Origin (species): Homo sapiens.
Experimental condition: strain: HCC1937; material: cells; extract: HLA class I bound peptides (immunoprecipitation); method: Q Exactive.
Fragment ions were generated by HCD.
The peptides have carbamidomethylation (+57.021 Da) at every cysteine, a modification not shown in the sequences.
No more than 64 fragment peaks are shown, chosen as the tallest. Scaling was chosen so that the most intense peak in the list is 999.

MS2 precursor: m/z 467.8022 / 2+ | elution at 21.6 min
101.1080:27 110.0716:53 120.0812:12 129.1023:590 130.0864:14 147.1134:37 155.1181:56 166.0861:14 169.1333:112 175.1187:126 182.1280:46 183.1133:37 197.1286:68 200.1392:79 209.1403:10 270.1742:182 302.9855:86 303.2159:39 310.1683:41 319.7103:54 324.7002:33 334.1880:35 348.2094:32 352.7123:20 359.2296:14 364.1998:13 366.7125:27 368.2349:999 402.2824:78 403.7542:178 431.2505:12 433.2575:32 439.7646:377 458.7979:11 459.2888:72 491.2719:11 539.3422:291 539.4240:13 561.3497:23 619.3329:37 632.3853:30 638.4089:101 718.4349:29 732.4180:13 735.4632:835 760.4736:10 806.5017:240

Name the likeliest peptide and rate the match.
KAPVHVKR
Estimated probability: 99%

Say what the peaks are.
175.1187 y(1)+, 303.2159 y(2)+, 402.2824 y(3)+, 539.3422 y(4)+, 270.1742 y(4)++, 638.4089 y(5)+, 319.7103 y(5)++, 735.4632 y(6)+, 368.2349 y(6)++, 806.5017 y(7)+, 403.7542 y(7)++, 200.1392 b(2)+, 632.3853 b(6)+, 718.4349 y(6)-NH3+, 182.1280 b(2)-H2O+, 183.1133 b(2)-NH3+, 101.1080 a(1)+, 458.7979 precursor-H2O++, 459.2888 precursor-NH3++, 169.1333 PV-CO internal, 197.1286 PV internal, 334.1880 PVH internal, 433.2575 PVHV internal, 561.3497 PVHVK internal, 110.0716 H immonium

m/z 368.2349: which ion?
m/z 368.2349 represents y(6)++, namely the last 6 residues (PVHVKR), charge 2+.